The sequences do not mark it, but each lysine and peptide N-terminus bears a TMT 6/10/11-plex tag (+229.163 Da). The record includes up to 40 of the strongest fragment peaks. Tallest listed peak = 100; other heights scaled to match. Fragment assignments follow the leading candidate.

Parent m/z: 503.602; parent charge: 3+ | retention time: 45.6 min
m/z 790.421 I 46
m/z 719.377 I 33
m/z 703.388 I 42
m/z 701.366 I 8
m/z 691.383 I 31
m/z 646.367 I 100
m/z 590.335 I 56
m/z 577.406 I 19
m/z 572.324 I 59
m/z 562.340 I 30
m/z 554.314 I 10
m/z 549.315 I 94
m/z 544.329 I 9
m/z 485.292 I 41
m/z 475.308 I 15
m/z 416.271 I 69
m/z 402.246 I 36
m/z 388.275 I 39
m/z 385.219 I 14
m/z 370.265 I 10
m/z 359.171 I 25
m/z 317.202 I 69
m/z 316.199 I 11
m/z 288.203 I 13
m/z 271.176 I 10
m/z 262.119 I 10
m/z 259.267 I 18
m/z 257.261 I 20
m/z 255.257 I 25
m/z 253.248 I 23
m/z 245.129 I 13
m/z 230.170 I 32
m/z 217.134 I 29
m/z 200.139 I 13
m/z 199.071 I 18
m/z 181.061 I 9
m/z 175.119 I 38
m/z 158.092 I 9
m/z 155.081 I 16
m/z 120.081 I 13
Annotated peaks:
y1	175.12
y2	288.20
y3	402.25
y4	549.32
y5	646.37
y6	703.39
y7	790.42
b1	317.20
b2	416.27
b4	590.34
b5	719.38
y1-NH3	158.09
y2-NH3	271.18
y3-NH3	385.22
b3-H2O	485.29
b4-H2O	572.32
b5-H2O	701.37
a2	388.28
a3	475.31
a4	562.34
a5	691.38
int GP	155.08
int PF-CO	217.13
int PF	245.13
int FN	262.12
int PFN	359.17
immonium F	120.08
intact tag	230.17
Possible peptides: {"SVSSESGPFNLR": "99%"}
PTMs: only the fixed ones | Molecular formula: C62[13C]4H106N17[15N]O22 | Cleavages seen: 10 of 11 | Observed mass: 1507.784 Da | Order taken from the database: none

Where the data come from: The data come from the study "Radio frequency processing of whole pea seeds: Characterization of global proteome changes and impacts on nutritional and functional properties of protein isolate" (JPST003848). The material is from Lathyrus oleraceus subsp. oleraceus. Conditions of this sample: material: seed protein isolate. The digesting enzyme was trypsin. MS used: Q Exactive.